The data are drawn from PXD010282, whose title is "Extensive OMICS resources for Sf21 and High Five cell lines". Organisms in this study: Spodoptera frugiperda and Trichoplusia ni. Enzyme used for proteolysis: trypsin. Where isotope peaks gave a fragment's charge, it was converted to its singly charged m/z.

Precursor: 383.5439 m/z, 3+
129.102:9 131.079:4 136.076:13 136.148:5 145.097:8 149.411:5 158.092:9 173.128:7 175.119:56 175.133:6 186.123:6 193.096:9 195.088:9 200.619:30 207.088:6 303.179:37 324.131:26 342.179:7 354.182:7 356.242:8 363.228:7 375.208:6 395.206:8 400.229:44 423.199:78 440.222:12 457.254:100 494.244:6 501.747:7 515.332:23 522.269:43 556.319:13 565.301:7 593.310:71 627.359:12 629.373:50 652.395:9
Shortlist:
1) HGEVVAVGPGAR (confidence 0.99)
Molecular formula: C49H81N17O15; Calculated mass: 1147.6098 Da; Error: +0.1 ppm; Share of listed intensity explained: 72%; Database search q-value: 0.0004; Protein: 10 kDa heat shock protein, mitochondrial (Hsp10, A0A7G9U7K3); Location: 43-54; Species: Trichoplusia ni; Neutral mass: 1147.610 Da; Stretches of unproven order: H1-G2, G10-A11
Peak assignments: 158.092 (y_1-NH3), 175.119 (y_1), 195.088 (b_2), 200.619 (y_4(2+)), 303.179 (y_3), 324.131 (b_3), 395.206 (a_4), 400.229 (y_4), 423.199 (b_4), 440.222 (y_5-NH3), 457.254 (y_5), 522.269 (b_5), 556.319 (y_6), 593.310 (b_6), 627.359 (y_7)